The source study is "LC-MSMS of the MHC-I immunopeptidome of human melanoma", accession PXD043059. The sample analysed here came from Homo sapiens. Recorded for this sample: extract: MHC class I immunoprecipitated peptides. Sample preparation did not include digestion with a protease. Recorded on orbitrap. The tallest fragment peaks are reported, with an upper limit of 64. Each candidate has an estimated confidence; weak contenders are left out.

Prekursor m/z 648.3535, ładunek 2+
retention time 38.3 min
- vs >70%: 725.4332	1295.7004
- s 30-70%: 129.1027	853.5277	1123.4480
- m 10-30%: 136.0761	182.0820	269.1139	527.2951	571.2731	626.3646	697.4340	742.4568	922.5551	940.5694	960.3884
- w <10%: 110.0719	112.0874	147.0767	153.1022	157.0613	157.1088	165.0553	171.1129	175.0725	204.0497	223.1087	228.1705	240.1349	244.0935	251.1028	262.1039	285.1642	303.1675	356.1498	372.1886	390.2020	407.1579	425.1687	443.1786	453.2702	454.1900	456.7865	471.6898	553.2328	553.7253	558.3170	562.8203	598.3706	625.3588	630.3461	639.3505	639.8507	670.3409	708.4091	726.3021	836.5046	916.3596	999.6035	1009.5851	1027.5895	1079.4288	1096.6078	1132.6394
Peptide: RQLEVVKSSSY
How sure: 0.99
Alternatives: n/a
Intensity explained: 63%
Bonds covered: 8 of 10
Protein: Patatin-like phospholipase domain-containing protein 6 (PNPLA6, Q8IY17)
Protein positions: 1210-1220
Neutral mass: 1294.692 Da
Identified fragments: y1 at 182.0820, y2 at 269.1139, y3 at 356.1498, y4 at 443.1786, y5 at 571.2731, y6 at 670.3409, b2 at 285.1642, b4 at 527.2951, b5 at 626.3646, b6 at 725.4332, b7 at 853.5277, b9 at 1027.5895, y2-18 at 251.1028, y4-18 at 425.1687, b6-17 at 708.4091, b7-17 at 836.5046, b8-18 at 922.5551, b9-18 at 1009.5851, b10-18 at 1096.6078, a5 at 598.3706, a6 at 697.4340, a9 at 999.6035, prec-18(2+) at 639.3505, prec at 1295.7004, internal SS-28 at 147.0767, internal SS-18 at 157.0613, internal SS at 175.0725, internal VK at 228.1705, internal SSS-18 at 244.0935, internal SSS at 262.1039, internal KSS at 303.1675, internal KSSS at 390.2020, imm R-17 at 112.0874, imm Y at 136.0761